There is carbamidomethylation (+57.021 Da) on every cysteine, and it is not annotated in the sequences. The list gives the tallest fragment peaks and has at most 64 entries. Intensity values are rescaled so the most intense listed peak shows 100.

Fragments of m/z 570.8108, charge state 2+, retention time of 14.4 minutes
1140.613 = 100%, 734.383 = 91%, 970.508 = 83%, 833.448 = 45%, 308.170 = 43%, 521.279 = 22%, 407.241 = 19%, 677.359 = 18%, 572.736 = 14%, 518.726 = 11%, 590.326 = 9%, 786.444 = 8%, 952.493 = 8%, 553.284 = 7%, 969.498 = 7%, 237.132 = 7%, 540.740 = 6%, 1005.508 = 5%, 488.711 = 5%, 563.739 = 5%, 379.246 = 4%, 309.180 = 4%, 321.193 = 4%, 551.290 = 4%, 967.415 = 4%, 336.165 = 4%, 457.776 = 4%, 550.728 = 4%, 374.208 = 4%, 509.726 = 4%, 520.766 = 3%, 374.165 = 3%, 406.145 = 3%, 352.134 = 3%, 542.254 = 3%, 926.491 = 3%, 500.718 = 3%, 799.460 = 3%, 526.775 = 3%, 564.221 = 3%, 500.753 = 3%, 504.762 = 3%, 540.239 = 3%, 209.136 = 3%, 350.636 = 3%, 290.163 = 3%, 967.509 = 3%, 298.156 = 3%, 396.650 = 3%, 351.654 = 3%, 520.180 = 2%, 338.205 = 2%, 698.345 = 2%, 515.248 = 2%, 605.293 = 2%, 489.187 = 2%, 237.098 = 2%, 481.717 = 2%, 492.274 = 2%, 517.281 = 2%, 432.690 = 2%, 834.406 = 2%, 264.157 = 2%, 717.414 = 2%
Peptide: VAHVGSASTGVR - confident
Modified residues: none
Molecular formula: C47H81N17O16
Matched intensity: 70%
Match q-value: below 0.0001
Protein: Glycosyltransferase (CCNA_03747, A0A0H3CCD2)
Protein positions: 220-231
Protein's organism: Caulobacter vibrioides
Fragment matches:
mz,ion
1140.613,precursor
734.383,y8
970.508,y10
833.448,y9
308.170,b3
521.279,y11++
407.241,b4
677.359,y7
590.326,y6
952.493,y10-H2O
379.246,a4
551.290,b6
290.163,b3-H2O

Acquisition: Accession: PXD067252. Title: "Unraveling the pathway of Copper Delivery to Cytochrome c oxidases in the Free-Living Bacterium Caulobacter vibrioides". The sample was sourced from Caulobacter vibrioides NA1000. Sample details: strain: NA1000; material: whole cells. The proteins had been digested by trypsin. These spectra were measured on timsTOF Pro.